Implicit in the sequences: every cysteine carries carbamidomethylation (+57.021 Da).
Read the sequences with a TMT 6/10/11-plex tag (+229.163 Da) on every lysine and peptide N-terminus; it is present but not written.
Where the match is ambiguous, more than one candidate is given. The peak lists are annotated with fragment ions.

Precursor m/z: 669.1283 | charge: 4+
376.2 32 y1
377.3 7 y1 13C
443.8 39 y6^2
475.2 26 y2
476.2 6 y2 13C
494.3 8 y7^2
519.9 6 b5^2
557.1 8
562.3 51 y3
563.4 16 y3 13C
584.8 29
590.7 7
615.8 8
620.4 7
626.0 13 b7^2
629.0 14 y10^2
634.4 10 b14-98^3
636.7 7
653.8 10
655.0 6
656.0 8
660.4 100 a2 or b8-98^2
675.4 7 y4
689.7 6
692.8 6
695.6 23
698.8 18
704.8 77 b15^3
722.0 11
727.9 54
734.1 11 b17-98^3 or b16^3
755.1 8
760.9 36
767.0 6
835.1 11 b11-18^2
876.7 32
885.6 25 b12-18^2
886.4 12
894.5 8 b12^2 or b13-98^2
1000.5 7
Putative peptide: TKPPRPDS(+79.97)PATTPNISVK
Confidence in the match: 95%
Alternatives: n/a
Mods: phosphorylation on S8
Calculated monoisotopic mass: 2672.4871 Da
Precursor mass error: -1.1 ppm
Explained intensity: 60%
Bonds covered: 9 of 17
Source protein: ETS-related transcription factor Elf-1 (ELF1, P32519)
Protein's organism: Homo sapiens
Measured neutral mass: 2672.484 Da
Residues whose order the peaks leave open: T1-R5, P6-D7, P9-T11, P13-N14

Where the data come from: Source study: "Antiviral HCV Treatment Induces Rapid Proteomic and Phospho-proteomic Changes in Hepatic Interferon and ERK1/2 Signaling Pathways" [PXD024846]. Source species: Homo sapiens. The sample: material: liver biopsy; clinical group: chronic hepatitis C virus infection; treatment: before and after direct-acting antiviral therapy mixed in TMT plex. Data acquired on Orbitrap Fusion. The fragment scans are low resolution (about ±0.5 m/z).